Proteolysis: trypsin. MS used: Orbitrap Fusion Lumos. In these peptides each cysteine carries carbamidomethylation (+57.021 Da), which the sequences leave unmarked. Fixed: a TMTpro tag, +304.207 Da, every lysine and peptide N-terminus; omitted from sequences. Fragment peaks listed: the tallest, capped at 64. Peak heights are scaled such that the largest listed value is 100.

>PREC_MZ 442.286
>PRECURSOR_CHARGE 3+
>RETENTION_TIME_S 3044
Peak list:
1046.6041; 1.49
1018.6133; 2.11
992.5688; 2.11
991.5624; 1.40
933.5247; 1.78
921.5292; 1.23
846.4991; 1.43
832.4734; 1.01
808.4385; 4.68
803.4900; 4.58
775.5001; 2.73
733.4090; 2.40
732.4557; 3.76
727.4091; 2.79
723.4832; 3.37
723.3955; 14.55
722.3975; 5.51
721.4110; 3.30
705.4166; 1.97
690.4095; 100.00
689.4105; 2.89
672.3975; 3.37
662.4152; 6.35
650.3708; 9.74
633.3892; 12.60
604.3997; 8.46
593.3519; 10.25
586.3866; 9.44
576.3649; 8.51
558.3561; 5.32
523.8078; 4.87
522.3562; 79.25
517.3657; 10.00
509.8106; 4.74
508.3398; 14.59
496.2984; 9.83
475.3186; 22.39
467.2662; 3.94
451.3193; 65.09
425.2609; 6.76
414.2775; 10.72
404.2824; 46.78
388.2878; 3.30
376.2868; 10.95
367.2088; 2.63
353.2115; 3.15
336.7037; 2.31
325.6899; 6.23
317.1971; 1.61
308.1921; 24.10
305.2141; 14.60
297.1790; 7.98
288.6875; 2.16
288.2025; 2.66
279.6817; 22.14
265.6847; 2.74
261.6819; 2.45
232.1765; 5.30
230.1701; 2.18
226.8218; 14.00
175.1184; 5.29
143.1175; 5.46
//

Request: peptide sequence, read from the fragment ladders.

Precursor m/z 442.286, charge 3+, neutral mass 1323.836 Da.

Here is the b series, read from the N-terminus and starting from a proton (1.007):
b1 404.2824: +403.2751 = V with the terminal +304.21
b2 475.3186: +71.0362 = A
b3 576.3649: +101.0463 = T
b4 633.3892: +57.0243 = G
b5 690.4095: +57.0203 = G
b6 803.4900: +113.0805 = L/I
Beyond the last b ion, up to the whole peptide (MH+, less water): 503.34 = a gap that fits A + K(+304.21) (order open)

So far the sequence reads VATGGL[gap 503.34], with masses in place of the unread parts. Leu and Ile weigh the same, so both are written L.

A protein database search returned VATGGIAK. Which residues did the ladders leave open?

AK(+304.21) accounts for the 503.34 gap (calc. 503.339).
The whole peptide comes to 1323.837 Da, against 1323.836 measured.

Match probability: 99%
Peak assignments: y2 2+ 261.6819, cleaved tag 305.2141, a1 376.2868, b1 404.2824, y1 451.3193, b2 475.3186, y2 522.3562, b3-H2O 558.3561, b3 576.3649, b4 633.3892, a5 662.4152, b5-H2O 672.3975, b5 690.4095, y5-NH3 732.4557, a6 775.5001, b6 803.4900
Looks chimeric with: VLSAGPAHLR (3+, m/z 442.27): y1 175.1184, y2 288.2025, y3 425.2609, y4 496.2984, b2 517.3657, y5 593.3519, b3 604.3997, y6 650.3708, y7 721.4110, y8 808.4385, y9 921.5292